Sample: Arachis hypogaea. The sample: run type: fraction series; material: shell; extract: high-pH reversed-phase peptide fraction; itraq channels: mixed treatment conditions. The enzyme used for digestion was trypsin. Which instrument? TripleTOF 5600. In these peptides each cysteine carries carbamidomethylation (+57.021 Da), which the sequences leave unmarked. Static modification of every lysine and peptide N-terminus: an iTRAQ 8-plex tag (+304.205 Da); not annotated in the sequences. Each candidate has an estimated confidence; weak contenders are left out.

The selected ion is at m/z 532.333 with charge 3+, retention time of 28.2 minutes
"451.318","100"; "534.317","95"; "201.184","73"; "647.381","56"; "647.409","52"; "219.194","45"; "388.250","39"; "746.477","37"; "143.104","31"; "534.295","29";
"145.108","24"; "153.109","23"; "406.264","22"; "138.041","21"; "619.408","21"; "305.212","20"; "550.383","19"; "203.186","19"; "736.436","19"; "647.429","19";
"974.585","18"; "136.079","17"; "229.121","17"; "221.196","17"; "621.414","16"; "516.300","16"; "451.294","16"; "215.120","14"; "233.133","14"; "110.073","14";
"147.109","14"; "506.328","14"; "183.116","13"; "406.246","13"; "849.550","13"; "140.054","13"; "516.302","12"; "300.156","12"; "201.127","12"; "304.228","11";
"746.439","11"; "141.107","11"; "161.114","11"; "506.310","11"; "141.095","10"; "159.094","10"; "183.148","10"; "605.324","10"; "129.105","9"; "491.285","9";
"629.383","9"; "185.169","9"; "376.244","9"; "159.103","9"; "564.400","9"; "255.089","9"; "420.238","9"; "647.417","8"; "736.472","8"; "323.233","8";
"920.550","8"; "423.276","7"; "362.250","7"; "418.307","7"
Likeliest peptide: TQLVLDAVK - 65%; alternatively TQLVIDAVK - 15%; alternatively TQIVLDAVK - 15%
The I/L forms fit the peaks equally well.
Observed mass: 1593.977 Da
Marked peaks (top candidate):
300.156	internal-LDA
305.212	whole tag
406.264	b1
451.318	y1
506.328	a2
516.302	b2-H2O
534.317	b2
550.383	y2
619.408	a3
621.414	y3
629.383	b3-H2O
647.409	b3
736.436	y4
746.477	b4
849.550	y5
974.585	b6